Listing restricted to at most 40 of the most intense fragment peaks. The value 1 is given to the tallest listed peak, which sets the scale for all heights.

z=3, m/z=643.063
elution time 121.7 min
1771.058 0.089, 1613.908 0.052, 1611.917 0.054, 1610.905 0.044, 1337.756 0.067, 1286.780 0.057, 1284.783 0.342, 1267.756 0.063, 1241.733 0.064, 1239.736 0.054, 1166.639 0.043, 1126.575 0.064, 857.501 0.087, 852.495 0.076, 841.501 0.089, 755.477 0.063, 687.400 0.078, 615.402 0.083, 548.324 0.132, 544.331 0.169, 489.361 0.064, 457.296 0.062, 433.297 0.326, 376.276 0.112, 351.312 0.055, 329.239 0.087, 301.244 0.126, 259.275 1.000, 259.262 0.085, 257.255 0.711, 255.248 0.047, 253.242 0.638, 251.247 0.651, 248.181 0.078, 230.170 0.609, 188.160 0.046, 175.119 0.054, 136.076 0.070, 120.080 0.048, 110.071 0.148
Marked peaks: 376.28 y1; 433.30 y2; 548.32 y3; 1284.78 y10; 329.24 b1; 457.30 b2; 544.33 b3; 841.50 b6; 687.40 y4-17; 857.50 y6-17; 1267.76 y10-17; 301.24 a1; 230.17 cleaved tag
Sequences that fit:
* [+229.1629]-VQSVPTVLGIRN[+0.9840]GK[+229.1629] [0.99]
Chemical formula: C80[13C]8H153N21[15N]2O24; Share of listed intensity explained: 34%; Residues the ladder does not order: P5-T6, V7-R11

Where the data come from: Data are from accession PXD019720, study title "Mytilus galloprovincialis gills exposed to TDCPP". Sampled organism(s): Mytilus galloprovincialis. Protein digestion was performed with trypsin. Mass spectrometer used: LTQ Orbitrap Elite.